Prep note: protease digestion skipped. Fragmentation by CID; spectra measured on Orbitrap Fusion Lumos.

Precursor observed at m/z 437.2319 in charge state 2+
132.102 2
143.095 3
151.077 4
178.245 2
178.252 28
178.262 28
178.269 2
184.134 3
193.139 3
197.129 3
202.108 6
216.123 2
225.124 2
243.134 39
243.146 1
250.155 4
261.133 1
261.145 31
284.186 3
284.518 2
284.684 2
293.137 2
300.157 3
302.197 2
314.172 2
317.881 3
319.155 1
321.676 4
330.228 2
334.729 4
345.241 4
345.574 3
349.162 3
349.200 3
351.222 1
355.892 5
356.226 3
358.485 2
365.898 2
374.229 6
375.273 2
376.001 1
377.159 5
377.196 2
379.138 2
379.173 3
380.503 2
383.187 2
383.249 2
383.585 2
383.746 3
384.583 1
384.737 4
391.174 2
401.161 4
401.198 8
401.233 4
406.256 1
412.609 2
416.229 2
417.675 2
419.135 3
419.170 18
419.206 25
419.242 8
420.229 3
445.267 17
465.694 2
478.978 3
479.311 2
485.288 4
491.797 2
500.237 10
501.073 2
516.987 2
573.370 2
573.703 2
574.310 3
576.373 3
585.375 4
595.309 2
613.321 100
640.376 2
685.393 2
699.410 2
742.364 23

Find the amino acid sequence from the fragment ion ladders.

The neutral mass of the precursor (m/z 437.2319, 2+) is 872.449 Da.

y ladder (C-terminus first), start = water + proton (19.018):
y1 132.102: +113.084 = L/I
y2 261.145: +129.043 = E
y3 374.229: +113.084 = L/I
y4 445.267: +71.038 = A
y5 574.310: +129.043 = E
Step from the last y ion to MH+: 299.15 = maybe L/I + W; order not shown

b series from the N-terminal end, starting value H+ (1.007):
b(n) 300.157: +299.150 = maybe L/I + W; order not shown
b(n) 500.237: +200.080 = maybe A + E, or C + P; order not shown
b(n) 613.321: +113.084 = L/I
b(n) 742.364: +129.043 = E
What is left from the last b ion to MH+ less water: 113.08 = L/I

From these steps alone: {299.150}EALEL. L is written for L/I.

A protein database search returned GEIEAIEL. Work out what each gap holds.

GEI accounts for the 299.150 gap (calc. 299.148).
Its calculated mass is 872.449 Da, and the precursor gives 872.449.

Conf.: strong, 95%
Labelled peaks: 613.321 = b6 | 243.134 = y2-H2O | 261.145 = y2 | 742.364 = b7 | 445.267 = y4 | 500.237 = b5 | 374.229 = y3 | 300.157 = b3 | 574.310 = y5 | 595.309 = b6-H2O | 314.172 = int. IEA | 132.102 = y1